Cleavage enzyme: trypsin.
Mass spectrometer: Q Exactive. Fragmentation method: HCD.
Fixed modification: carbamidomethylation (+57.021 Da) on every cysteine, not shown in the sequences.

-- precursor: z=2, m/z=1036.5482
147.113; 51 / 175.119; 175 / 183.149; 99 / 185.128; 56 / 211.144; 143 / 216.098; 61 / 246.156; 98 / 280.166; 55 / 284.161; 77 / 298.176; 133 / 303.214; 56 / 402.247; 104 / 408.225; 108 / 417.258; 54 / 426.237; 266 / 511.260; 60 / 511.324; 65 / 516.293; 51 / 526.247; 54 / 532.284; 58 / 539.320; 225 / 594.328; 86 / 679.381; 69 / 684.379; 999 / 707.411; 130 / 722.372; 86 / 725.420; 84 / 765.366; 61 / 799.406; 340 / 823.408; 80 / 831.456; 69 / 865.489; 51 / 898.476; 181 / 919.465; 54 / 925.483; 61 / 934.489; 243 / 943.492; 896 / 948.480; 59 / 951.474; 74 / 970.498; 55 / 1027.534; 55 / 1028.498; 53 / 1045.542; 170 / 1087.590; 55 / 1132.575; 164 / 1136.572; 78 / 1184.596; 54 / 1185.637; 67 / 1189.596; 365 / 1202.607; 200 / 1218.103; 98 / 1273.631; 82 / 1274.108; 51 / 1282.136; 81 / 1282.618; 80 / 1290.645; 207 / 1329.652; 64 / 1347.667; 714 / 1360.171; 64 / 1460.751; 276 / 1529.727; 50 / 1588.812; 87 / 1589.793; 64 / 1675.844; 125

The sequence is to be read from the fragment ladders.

Precursor: m/z 1036.5482; charge: 2+; neutral mass: 2071.082 Da.

From a start of water plus a proton (19.018), the y ions read from the C-terminal end:
y1 175.119: +156.101 = R
y2 246.156: +71.037 = A
y 402.247: +156.091 = tentatively R, or G + V, order unknown
y 516.293: +114.046 = N
y 684.379: +168.086 = tentatively A + P, order unknown
y 799.406: +115.027 = D
y 898.476: +99.070 = V
y 1045.542: +147.066 = F
y 1132.575: +87.033 = S
y 1189.596: +57.021 = G
y 1290.645: +101.049 = T
y 1347.667: +57.022 = G
y 1460.751: +113.084 = L/I
y 1588.812: +128.061 = Q
y 1675.844: +87.032 = S
Last y ion to whole peptide (MH+): 396.25 = a stretch that the mass alone does not identify

Beginning at a proton (1.007), read the b ions from the N-terminus:
b 284.161: +283.154 = a stretch that the mass alone does not identify
b 725.420: +441.259 = a stretch that the mass alone does not identify
b 1027.534: +302.114 = a stretch that the mass alone does not identify

The complement of y 1675.844 lies 113.09 from b 284.161: L/I

Sequence with mass gaps: <gap 283.154>LSQLGTGSFVD<gap 168.086>N<gap 156.091>AR. L stands for leucine or isoleucine, which have the same mass.

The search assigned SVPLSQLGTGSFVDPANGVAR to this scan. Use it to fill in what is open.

283.154 = SVP (calculated 283.153)
168.086 = PA (calculated 168.090)
156.091 = GV (calculated 156.090)
Whole peptide: calculated 2071.070 Da, measured 2071.082.

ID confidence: 0.90
Peak assignments: y7 684.379, y19(2+) 943.492, y14 1347.667, y12 1189.596, y8 799.406, y15 1460.751, int(PLSQ) 426.237, y19-H2O(2+) 934.489, int(PLSQL) 539.320, y13 1290.645, y9 898.476, y1 175.119, y10 1045.542, y11 1132.575, int(PL) 211.144, int(PLS) 298.176, b7-H2O 707.411, y17 1675.844, y4 402.247, int(PL-CO) 183.149, y2 246.156, y16 1588.812, y15-NH3(2+) 722.372, b6-H2O 594.328, b7 725.420, b3 284.161, y14-H2O 1329.652, int(SQ) 216.098, int(PLS-H2O) 280.166, b11 1027.534, y5 516.293